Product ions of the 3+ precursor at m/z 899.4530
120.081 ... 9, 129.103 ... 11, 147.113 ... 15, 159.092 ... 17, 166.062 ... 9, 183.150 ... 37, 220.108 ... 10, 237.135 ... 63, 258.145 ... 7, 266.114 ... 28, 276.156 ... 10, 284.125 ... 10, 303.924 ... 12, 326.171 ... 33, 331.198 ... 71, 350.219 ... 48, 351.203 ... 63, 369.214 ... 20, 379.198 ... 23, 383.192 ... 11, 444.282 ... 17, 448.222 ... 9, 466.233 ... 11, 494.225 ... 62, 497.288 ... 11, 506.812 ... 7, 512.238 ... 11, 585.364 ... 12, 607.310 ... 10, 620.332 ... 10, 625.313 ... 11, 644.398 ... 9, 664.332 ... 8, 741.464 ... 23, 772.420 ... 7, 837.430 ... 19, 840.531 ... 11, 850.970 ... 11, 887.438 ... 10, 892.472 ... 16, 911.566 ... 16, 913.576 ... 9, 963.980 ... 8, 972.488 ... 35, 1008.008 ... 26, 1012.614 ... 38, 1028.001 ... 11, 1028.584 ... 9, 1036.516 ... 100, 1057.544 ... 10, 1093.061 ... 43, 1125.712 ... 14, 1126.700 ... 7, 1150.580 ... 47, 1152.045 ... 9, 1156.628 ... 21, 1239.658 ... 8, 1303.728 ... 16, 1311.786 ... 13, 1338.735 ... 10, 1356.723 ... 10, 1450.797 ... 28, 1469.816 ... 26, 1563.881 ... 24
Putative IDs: {"EGPIDLGAC(cam)NQDDWITAVRPVIEK": 0.99}
Elemental formula: C117H186N32O39S
Theoretical neutral mass: 2695.3276 Da
Precursor error: +3.6 ppm
Share of listed intensity explained: 52%
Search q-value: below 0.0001
Protein's organism: Mus musculus
Assigned peaks: 129.10: y1-H2O+ | 147.11: y1+ | 159.09: imm W | 258.15: y2-H2O+ | 266.11: b3-H2O+ | 276.16: y2+ | 284.13: b3+ | 326.17: int(PID) | 379.20: b4-H2O+ | 383.19: int(GPID) | 494.23: b5-H2O+ | 506.81: y9++ | 512.24: b5+ | 585.36: y5+ | 607.31: b6-H2O+ | 664.33: b7-H2O+ | 741.46: y6+ | 837.43: y22+++ | 840.53: y7+ | 892.47: y15++ | 911.57: y8+ | 963.98: y16-NH3++ | 972.49: y16++ | 1008.01: y17++ | 1012.61: y9+ | 1028.00: y18-NH3++ | 1036.52: y18++ | 1093.06: y19++ | 1125.71: y10+ | 1150.58: y20++ | 1311.79: y11+

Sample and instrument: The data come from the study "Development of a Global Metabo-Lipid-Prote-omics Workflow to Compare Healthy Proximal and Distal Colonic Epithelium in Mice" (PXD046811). The analysed material came from Mus musculus. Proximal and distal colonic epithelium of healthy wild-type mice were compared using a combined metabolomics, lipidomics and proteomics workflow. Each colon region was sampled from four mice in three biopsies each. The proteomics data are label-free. Recorded for this sample: genotype: wild type; health: healthy. Digestion protease: trypsin. Measured on Q Exactive HF-X (HCD).